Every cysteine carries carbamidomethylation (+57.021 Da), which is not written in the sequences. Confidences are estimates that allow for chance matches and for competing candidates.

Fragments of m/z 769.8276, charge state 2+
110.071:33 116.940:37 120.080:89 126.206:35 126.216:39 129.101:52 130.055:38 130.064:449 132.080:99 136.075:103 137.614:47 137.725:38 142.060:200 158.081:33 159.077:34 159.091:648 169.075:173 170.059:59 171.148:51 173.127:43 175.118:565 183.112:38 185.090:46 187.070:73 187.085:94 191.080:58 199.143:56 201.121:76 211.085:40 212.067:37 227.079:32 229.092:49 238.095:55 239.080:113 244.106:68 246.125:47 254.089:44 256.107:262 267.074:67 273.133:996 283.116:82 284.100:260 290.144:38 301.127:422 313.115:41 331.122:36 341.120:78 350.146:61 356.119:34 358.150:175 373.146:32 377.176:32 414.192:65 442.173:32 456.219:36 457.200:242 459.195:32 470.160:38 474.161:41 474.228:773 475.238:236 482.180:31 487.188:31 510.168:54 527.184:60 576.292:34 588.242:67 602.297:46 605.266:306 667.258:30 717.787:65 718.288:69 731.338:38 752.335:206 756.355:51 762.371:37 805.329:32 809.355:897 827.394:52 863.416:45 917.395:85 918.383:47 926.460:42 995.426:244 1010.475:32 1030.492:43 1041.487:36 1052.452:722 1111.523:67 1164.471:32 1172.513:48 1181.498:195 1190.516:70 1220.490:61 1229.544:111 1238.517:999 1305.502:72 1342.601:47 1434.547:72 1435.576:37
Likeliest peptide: NWGEGWGFMPSDR
Confidence: confident, 99%
Close rivals: none
Mods: none; Formula: C69H91N19O20S; Monoisotopic mass: 1537.6408 Da; Mass error: -0.1 ppm; Explained intensity: 65%
Ions assigned: 120.080 (imm F), 159.077 (int GE-CO), 159.091 (imm W), 175.118 (y(1)), 185.090 (int PS), 187.070 (int GE), 244.106 (int WG), 273.133 (a(2)), 283.116 (b(2)-H2O), 284.100 (b(2)-NH3), 290.144 (y(2)), 301.127 (b(2)), 341.120 (b(3)-NH3), 358.150 (b(3)), 373.146 (int WGE), 377.176 (y(3)), 456.219 (y(4)-H2O), 457.200 (y(4)-NH3), 459.195 (a(4)), 470.160 (b(4)-NH3), 474.228 (y(4)), 487.188 (b(4)), 527.184 (b(5)-NH3), 588.242 (y(5)-NH3), 605.266 (y(5)), 752.335 (y(6)), 809.355 (y(7)), 995.426 (y(8)), 1052.452 (y(9)), 1164.471 (y(10)-NH3), 1181.498 (y(10)), 1238.517 (y(11))

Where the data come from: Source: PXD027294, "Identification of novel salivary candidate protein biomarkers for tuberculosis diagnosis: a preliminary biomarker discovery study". Species: Homo sapiens. Sample details: material: saliva. The protease used was trypsin. Fragmentation by HCD; spectra measured on Q Exactive.